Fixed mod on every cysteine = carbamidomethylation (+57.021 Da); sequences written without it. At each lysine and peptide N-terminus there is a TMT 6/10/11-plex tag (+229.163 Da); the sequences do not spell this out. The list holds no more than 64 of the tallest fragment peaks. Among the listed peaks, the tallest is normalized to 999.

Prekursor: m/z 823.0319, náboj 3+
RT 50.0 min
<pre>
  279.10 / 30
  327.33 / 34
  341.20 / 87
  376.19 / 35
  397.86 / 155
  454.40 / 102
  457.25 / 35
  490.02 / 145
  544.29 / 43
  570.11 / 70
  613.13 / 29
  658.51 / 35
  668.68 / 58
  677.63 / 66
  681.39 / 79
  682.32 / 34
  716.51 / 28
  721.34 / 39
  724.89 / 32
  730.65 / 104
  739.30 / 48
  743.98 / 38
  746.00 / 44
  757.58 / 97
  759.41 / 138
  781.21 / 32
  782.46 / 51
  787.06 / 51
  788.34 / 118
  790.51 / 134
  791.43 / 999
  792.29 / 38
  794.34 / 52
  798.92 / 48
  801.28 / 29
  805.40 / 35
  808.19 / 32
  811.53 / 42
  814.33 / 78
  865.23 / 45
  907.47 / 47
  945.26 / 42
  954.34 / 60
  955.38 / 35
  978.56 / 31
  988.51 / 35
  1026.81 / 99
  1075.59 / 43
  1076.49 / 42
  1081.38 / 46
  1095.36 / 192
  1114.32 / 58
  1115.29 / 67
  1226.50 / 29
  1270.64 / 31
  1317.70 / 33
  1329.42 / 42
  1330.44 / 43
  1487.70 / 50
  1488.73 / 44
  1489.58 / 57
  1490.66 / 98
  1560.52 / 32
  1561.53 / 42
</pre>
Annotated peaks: {"279.10": "y2", "341.20": "b5++", "397.86": "b6++", "454.40": "b7++", "490.02": "b8++", "544.29": "b4", "681.39": "b5", "682.32": "b5 M+1", "721.34": "y5-H2O", "730.65": "b17+++", "739.30": "y5", "757.58": "b12++", "791.43": "b13-H2O++", "794.34": "b6", "907.47": "b7", "954.34": "y7", "955.38": "y7 M+1", "978.56": "b8", "1026.81": "b16++", "1095.36": "b17++", "1114.32": "y8", "1329.42": "y10", "1330.44": "y10 M+1", "1489.58": "y11", "1560.52": "y12"}
Likeliest peptide: GAEGHLLACSQCSQCYHPY - very strong
Modified residues: only the fixed ones; Theoretical neutral mass: 2466.0718 Da; Mass error: +0.8 ppm; Intensity explained: 58%; Species: Homo sapiens; Precursor neutral mass: 2466.074 Da; Cleavage: one end was not made by the enzyme; Stretches of unproven order: G1-G4, S10-Q11, S13-Q14, C15-Y16, P18-Y19

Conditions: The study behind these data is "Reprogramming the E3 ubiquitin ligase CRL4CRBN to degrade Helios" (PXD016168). The sample was taken from Homo sapiens. Conditions of this sample: run type: fraction series; strain: Jurkat; material: cells; health: T-cell acute lymphoblastic leukemia cell line; time: 4 hours; tmt channels: vehicle (DMSO) x3, ALV1 1 µM, ALV2 1 µM; fraction: 2. The digesting enzyme was trypsin. For these measurements the instrument was Orbitrap Fusion Lumos and fragmentation was done by CID. MS2 resolution: low (0.5 m/z tolerance).